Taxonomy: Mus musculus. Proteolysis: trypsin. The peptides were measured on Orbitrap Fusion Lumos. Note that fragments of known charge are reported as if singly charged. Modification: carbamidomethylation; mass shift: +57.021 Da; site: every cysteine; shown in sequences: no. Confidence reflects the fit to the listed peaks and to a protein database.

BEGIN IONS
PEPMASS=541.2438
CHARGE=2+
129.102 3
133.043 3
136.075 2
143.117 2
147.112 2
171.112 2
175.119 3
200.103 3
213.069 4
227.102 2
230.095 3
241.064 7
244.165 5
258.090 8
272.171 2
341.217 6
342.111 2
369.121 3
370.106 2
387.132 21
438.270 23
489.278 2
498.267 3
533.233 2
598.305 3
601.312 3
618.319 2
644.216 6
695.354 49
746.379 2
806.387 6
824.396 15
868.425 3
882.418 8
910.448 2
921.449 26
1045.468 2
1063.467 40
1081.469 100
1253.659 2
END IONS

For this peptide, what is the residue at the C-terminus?
Lysine (K).

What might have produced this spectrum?
CPEPCPPPK
Confidence: secure, 99%

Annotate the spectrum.
147.112: y1
244.165: y2
341.217: y3
438.270: y4
598.305: y5
695.354: y6
824.396: y7
921.449: y8
258.090: b2
387.132: b3
644.216: b5
129.102: y1-H2O
806.387: y7-H2O
369.121: b3-H2O
133.043: a1
230.095: a2
227.102: internal-PE